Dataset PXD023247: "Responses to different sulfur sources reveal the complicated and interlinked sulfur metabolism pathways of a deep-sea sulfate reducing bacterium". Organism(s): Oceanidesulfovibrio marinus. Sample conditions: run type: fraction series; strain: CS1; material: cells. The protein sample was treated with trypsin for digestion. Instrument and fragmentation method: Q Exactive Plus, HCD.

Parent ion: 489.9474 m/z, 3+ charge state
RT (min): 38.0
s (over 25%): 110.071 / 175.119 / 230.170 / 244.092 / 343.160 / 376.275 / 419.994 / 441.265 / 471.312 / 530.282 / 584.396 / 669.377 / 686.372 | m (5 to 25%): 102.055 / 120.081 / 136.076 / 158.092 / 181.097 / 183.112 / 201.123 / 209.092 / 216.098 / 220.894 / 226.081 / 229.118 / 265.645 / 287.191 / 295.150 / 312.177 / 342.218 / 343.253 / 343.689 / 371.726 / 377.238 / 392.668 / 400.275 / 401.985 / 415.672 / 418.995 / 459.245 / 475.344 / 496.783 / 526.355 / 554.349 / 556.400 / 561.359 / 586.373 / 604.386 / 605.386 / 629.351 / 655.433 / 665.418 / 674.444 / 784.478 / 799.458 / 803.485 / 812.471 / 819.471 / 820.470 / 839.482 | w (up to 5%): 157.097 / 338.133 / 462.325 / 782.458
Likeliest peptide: (+229.16)-GPGLDLGVAFHR [99%]
Modifications: a TMT 6/10/11-plex tag on the N-terminus
Molecular formula: C64[13C]4H107N18[15N]O17
Monoisotopic mass: 1466.8197 Da
Intensity explained: 50%
Cleavages seen: 10 of 11
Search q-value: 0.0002
Precursor neutral mass: 1466.820 Da
Identified fragments: {"669.38": "b5", "175.12": "y1", "530.28": "y4", "686.37": "y6", "230.17": "intact tag", "110.07": "imm. H", "441.27": "b3", "839.48": "b7", "459.25": "y3", "554.35": "b4", "120.08": "imm. F", "629.35": "y5", "201.12": "int(LD-CO)", "158.09": "y1-NH3", "312.18": "y2", "265.65": "y4++", "287.19": "b1", "229.12": "int(LD)", "295.15": "y2-NH3", "526.36": "a4", "343.69": "y6++", "799.46": "y7", "157.10": "int(GV)", "782.46": "b6"}